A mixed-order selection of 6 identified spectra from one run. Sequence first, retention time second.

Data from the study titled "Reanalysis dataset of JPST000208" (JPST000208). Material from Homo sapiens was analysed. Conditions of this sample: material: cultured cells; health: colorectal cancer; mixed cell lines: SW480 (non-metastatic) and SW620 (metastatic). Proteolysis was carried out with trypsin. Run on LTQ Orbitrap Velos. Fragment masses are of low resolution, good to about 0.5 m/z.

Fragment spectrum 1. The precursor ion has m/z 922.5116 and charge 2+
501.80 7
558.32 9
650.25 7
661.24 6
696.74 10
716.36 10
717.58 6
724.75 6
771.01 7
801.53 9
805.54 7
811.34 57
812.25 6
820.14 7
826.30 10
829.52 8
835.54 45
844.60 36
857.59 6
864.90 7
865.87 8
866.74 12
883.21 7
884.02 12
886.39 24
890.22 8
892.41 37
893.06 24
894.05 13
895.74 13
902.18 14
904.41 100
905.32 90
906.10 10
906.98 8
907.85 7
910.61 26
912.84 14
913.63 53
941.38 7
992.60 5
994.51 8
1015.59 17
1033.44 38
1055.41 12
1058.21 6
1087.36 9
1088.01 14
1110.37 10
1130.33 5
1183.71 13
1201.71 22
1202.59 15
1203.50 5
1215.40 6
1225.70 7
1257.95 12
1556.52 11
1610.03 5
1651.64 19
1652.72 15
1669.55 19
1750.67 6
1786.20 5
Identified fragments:
  661.24 y5
  904.41 y7
  1033.44 y8
  865.87 y14²⁺
  811.34 b7
  1183.71 b10
  771.01 b13²⁺
  835.54 b14²⁺
  886.39 y7-H2O
  1130.33 y9-H2O
  913.63 precursor-H2O²⁺
  812.25 b7 13C
Sequence: LREALLDESRPLFER, probability 98%
Recorded at 48.3 min

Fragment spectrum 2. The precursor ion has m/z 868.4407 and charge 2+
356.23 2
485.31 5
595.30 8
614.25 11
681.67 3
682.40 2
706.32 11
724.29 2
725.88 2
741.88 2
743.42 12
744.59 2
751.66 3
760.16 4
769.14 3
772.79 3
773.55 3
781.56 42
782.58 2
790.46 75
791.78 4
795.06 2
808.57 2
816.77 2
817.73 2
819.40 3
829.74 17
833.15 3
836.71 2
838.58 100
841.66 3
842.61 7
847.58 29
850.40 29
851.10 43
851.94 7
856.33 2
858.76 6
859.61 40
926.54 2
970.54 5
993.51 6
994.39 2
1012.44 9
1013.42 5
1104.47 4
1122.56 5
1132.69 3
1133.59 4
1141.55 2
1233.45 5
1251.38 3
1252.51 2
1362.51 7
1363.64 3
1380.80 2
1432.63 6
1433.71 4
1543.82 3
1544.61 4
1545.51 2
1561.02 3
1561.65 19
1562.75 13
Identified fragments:
  595.30 y4
  724.29 y5
  993.51 y7
  1122.56 y8
  833.15 y12²⁺
  356.23 b3
  485.31 b4
  614.25 b5
  743.42 b6
  1012.44 b8
  1141.55 b9
  1432.63 b11
  1561.65 b12
  781.56 b12²⁺
  706.32 y5-H2O
  1104.47 y8-H2O
  838.58 b7-H2O
  1543.82 b12-H2O
  859.61 precursor-H2O²⁺
  744.59 b6 13C
  1013.42 b8 13C
  1433.71 b11 13C
  1562.75 b12 13C
Sequence: AKREEELREYQER, probability 99%
Recorded at 12.5 min

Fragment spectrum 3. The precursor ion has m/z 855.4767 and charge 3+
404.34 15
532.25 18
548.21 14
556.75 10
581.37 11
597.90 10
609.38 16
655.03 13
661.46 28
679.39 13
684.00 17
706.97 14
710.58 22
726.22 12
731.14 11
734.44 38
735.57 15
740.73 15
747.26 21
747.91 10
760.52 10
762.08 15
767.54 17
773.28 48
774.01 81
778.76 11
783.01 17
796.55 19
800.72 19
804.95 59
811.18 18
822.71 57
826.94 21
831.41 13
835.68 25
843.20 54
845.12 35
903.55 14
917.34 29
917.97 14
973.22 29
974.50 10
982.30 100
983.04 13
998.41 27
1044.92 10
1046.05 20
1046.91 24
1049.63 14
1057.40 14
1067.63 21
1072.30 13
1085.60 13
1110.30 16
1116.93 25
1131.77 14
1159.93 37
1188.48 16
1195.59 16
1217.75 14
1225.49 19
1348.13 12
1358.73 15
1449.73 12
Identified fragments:
  404.34 y3
  532.25 y4
  1217.75 y10
  609.38 y10²⁺
  747.26 y12²⁺
  917.97 y15²⁺
  982.30 y16²⁺
  1046.05 y17²⁺
  1110.30 y18²⁺
  740.73 y18³⁺
  1159.93 y19²⁺
  822.71 y20³⁺
  903.55 b15²⁺
  1131.77 b19²⁺
  1195.59 b20²⁺
  845.12 b14-H2O²⁺
Sequence: VFVQKEILDKFTEEVVKQTQR, probability 99%
Recorded at 68.4 min

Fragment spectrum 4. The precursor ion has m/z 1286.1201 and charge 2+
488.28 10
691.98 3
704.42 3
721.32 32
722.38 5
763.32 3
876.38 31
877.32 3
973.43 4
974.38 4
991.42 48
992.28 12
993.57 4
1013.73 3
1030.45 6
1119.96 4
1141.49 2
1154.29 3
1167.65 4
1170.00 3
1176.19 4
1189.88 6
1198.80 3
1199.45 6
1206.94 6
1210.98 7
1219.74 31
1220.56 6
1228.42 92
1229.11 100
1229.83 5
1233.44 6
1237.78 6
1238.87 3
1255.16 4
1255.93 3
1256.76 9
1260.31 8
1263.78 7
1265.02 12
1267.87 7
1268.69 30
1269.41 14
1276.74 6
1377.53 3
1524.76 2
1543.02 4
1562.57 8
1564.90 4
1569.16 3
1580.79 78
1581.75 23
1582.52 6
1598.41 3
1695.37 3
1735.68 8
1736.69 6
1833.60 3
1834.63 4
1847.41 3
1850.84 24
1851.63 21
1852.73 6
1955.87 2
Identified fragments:
  721.32 y6
  1030.45 y9
  1167.65 y10
  1580.79 y14
  1955.87 y17
  1228.42 y21²⁺
  488.28 b4
  763.32 b6
  876.38 b7
  991.42 b8
  1735.68 b15
  1850.84 b16
  704.42 y6-NH3
  1219.74 y21-H2O²⁺
  1524.76 b13-NH3
  722.38 y6 13C
  877.32 b7 13C
  992.28 b8 13C
  1736.69 b15 13C
Sequence: DTRDQFLDTLQAHGHDVNSFVR, probability 99%
Recorded at 54.9 min

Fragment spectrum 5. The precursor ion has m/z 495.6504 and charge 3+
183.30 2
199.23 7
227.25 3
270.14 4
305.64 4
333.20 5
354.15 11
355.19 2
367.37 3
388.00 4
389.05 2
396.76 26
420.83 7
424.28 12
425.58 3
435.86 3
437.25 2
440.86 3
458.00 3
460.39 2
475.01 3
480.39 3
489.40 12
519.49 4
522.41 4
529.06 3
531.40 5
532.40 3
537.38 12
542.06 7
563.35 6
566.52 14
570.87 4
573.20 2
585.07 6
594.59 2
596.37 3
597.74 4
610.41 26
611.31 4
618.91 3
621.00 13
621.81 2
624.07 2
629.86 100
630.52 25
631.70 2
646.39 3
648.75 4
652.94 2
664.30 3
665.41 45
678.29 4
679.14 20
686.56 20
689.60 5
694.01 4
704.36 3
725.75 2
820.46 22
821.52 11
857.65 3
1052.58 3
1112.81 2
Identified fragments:
  367.37 y3
  424.28 y4
  537.38 y5
  665.41 y6
  333.20 y6²⁺
  629.86 y11²⁺
  686.56 y12²⁺
  227.25 b2
  610.41 b5
  354.15 b6²⁺
  820.46 b7
  475.01 b8²⁺
  531.40 b9²⁺
  199.23 a2
  611.31 b5 13C
  821.52 b7 13C
Sequence: IIIRNPIKIGYGK, probability 99%
Recorded at 40.2 min

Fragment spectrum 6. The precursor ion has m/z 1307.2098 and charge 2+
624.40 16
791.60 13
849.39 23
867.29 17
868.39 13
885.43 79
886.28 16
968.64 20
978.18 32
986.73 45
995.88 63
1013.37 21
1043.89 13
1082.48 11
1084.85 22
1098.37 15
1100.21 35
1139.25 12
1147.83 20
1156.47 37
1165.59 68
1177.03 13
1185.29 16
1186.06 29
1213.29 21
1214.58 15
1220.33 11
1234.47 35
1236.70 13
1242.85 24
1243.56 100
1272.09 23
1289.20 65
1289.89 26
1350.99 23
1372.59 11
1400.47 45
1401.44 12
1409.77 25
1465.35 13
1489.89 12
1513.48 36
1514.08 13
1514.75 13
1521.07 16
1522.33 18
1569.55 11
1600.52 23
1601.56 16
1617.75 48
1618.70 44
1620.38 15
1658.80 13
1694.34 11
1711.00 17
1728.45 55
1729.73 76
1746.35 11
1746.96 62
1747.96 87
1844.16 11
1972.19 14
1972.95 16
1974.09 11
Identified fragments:
  885.43 y8
  1013.37 y9
  1100.21 y10
  1617.75 y15
  1746.96 y16
  1165.59 y21²⁺
  867.29 b8
  1400.47 b13
  1513.48 b14
  1600.52 b15
  1728.45 b16
  1082.48 y10-H2O
  849.39 b8-H2O
  978.18 b9-H2O
  1213.29 y11 or y22-H2O²⁺
  886.28 y8 13C
  1401.44 b13 13C
  1601.56 b15 13C
  1618.70 y15 13C
Sequence: LGLPQDQDEPGLHLSKPTSSIRPK, probability 99%
Recorded at 38.5 min